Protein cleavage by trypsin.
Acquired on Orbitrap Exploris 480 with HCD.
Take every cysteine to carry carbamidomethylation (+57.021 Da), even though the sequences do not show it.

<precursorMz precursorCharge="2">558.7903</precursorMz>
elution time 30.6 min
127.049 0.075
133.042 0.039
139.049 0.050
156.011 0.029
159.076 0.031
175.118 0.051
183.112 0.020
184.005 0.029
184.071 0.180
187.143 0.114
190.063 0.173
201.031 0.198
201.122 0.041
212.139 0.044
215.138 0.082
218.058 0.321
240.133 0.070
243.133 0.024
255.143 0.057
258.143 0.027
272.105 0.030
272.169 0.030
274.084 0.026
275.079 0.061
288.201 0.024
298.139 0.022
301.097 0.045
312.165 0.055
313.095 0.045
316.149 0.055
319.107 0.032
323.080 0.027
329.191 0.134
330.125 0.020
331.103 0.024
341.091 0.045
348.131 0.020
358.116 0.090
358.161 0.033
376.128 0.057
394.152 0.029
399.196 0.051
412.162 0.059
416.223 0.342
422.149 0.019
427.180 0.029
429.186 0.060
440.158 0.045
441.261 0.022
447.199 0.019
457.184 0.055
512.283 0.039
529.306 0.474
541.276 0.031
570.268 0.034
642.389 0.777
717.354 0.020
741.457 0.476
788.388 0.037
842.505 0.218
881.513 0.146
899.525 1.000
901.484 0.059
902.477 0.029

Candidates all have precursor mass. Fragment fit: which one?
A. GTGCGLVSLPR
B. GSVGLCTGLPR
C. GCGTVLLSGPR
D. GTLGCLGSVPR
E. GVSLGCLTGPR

C, that is, GCGTVLLSGPR. b and y ions matched in the spectrum: 6 for A, 2 for B, 13 for C, 3 for D and 4 for E.

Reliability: 0.99
Fragment matches:
- 133.042: imm(C(cam))
- 159.076: int(GT)
- 175.118: y1
- 183.112: int(TV-H2O)
- 190.063: a2
- 201.122: int(TV)
- 218.058: b2
- 240.133: int(GTV-H2O)
- 255.143: y2-NH3
- 258.143: int(GTV)
- 272.169: y2
- 275.079: b3
- 301.097: int(CGT-H2O)
- 312.165: y3-NH3
- 319.107: int(CGT)
- 329.191: y3
- 348.131: a4
- 358.116: b4-H2O
- 376.128: b4
- 399.196: y4-NH3
- 416.223: y4
- 441.261: y9-H2O²⁺
- 457.184: b5-H2O
- 512.283: y5-NH3
- 529.306: y5
- 570.268: b6-H2O
- 642.389: y6
- 741.457: y7
- 788.388: b8
- 842.505: y8
- 881.513: y9-H2O
- 899.525: y9